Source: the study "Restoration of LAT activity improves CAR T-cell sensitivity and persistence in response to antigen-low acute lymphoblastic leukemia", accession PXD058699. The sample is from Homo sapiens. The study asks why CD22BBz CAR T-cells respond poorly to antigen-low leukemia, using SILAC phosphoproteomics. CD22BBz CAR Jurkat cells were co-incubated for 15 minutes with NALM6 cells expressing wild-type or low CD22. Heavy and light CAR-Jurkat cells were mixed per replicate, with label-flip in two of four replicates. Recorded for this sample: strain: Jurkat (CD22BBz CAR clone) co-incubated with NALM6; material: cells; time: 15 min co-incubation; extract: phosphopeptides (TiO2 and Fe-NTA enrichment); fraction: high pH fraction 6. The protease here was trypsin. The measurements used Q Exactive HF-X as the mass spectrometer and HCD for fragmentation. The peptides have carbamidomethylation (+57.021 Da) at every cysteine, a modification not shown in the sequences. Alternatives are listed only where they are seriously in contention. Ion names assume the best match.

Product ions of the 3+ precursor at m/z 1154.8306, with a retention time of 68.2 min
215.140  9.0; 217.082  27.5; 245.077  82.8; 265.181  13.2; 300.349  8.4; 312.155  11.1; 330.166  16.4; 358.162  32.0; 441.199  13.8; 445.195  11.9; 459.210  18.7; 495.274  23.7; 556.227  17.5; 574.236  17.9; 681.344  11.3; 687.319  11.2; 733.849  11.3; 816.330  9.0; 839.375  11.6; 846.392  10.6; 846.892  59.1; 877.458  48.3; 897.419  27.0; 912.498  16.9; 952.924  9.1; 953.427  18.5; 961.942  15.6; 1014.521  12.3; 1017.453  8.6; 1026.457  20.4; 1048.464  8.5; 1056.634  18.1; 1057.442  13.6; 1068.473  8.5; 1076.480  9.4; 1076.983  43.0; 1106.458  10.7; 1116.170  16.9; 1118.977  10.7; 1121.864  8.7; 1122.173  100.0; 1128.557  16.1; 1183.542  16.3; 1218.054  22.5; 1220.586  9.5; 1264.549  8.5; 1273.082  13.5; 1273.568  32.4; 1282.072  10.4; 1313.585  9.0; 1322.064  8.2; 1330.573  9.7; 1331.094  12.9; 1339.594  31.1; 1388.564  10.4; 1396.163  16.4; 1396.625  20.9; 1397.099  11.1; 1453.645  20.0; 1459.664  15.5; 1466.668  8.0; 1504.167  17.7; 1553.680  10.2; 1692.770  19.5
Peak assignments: 215.140: int LT | 217.082: a2 | 245.077: b2 | 265.181: y2 | 330.166: a3 | 358.162: b3 | 441.199: b4-18 | 445.195: int TDLD | 459.210: b4 | 495.274: y4 | 556.227: b5-18 | 574.236: b5 | 681.344: y6 | 687.319: b6 | 733.849: y13^2 | 846.892: y15^2 | 877.458: y8 | 897.419: y16^2 | 952.924: y17-18^2 | 953.427: y17-17^2 | 961.942: y17^2 | 1014.521: y9 | 1017.453: y18-18^2 | 1026.457: y18^2 | 1068.473: y19-17^2 | 1076.983: y19^2 | 1122.173: p-98^3 | 1183.542: y21^2 | 1218.054: y22-98^2 | 1282.072: y23-98^2 | 1313.585: b12-98 | 1322.064: y23-18^2 | 1339.594: y24-98^2 | 1388.564: y24^2 | 1453.645: y26-98^2 | 1466.668: y13 | 1504.167: y27-98^2 | 1692.770: y15
ID: DELTDLDQS[+79.9663]NVTEETPEGEEHHPVADTENK[+4.0251]
Conf.: high, 98%
Calculated monoisotopic mass: 3461.4569 Da; Explained intensity: 72%; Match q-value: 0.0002; Measured neutral mass: 3461.470 Da; Order not shown by the fragments: D1-E2, D7-S9, N10-V11, P16-E17, G18-H21, P23-V24, A25-D26, T27-E28, N29-K30